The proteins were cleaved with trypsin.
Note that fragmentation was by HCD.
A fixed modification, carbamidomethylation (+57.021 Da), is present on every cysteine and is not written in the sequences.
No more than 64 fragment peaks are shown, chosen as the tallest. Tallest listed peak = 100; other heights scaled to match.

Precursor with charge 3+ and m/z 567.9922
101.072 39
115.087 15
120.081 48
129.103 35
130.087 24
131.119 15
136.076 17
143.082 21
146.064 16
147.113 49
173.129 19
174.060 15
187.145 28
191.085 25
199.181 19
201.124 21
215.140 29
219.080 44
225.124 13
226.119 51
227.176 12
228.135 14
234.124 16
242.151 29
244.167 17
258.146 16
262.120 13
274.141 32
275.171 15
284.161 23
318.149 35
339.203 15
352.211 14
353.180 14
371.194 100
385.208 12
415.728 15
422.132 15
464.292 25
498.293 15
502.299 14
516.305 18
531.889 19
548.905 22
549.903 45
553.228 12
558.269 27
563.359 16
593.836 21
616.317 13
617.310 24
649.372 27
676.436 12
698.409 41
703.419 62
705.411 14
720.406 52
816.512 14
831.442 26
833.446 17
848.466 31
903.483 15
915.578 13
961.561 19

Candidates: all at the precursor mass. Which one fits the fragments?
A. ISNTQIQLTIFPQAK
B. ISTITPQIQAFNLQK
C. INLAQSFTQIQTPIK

Candidate B, ISTITPQIQAFNLQK. Tally of matched b and y ions: 4 for A, 9 for B and 2 for C.

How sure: 99%
Annotation: y6 = 720.41, y1 = 147.11, imm(F) = 120.08, imm(Q) = 101.07, y1-H2O = 129.10, y7 = 848.47, y5 = 649.37, y7-NH3 = 831.44, y1-NH3 = 130.09, b3-H2O = 284.16, y10++ = 593.84, b2 = 201.12, a2 = 173.13, b5 = 516.31, y2-NH3 = 258.15, internal-PQI = 339.20, y2 = 275.17, b5-H2O = 498.29, y4 = 502.30